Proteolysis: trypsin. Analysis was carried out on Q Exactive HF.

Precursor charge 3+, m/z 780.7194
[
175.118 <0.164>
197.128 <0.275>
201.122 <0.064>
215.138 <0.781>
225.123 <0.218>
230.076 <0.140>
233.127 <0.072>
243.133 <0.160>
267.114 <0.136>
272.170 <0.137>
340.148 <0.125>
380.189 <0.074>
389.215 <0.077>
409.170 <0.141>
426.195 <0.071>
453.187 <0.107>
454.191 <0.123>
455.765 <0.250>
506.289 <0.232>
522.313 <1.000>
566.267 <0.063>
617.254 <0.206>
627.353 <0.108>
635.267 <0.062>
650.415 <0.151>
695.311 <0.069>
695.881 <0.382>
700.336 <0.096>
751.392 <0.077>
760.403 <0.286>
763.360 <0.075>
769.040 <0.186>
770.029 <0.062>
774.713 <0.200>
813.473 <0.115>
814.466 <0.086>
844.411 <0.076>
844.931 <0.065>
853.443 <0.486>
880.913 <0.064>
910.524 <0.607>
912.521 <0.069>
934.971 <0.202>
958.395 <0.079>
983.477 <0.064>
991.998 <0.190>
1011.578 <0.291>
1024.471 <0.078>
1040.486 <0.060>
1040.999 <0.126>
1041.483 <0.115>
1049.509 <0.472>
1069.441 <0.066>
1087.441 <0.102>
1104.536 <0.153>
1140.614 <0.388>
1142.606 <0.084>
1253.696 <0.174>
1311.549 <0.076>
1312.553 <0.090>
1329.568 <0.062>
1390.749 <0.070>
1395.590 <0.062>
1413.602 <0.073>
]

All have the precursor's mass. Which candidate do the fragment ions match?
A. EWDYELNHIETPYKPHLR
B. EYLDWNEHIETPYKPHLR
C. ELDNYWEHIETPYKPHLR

C - ELDNYWEHIETPYKPHLR.

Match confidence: very strong, 99%
Assigned peaks: [(175.118, "y1"), (522.313, "y4"), (650.415, "y5"), (813.473, "y6"), (910.524, "y7"), (455.765, "y7++"), (1011.578, "y8"), (506.289, "y8++"), (1140.614, "y9"), (1253.696, "y10"), (627.353, "y10++"), (1390.749, "y11"), (695.881, "y11++"), (760.403, "y12++"), (853.443, "y13++"), (934.971, "y14++"), (991.998, "y15++"), (1049.509, "y16++"), (243.133, "b2"), (635.267, "b5"), (1087.441, "b8"), (1329.568, "b10"), (751.392, "y12-H2O++"), (844.931, "y13-NH3++"), (983.477, "y15-NH3++"), (1040.999, "y16-NH3++"), (225.123, "b2-H2O"), (340.148, "b3-H2O"), (454.191, "b4-H2O"), (617.254, "b5-H2O"), (1069.441, "b8-H2O"), (1312.553, "b10-NH3"), (1413.602, "b11-NH3"), (215.138, "a2"), (774.713, "prec-H2O+++"), (230.076, "internal DN"), (380.189, "internal EHI"), (389.215, "internal PYK"), (453.187, "internal WEH"), (566.267, "internal WEHI")]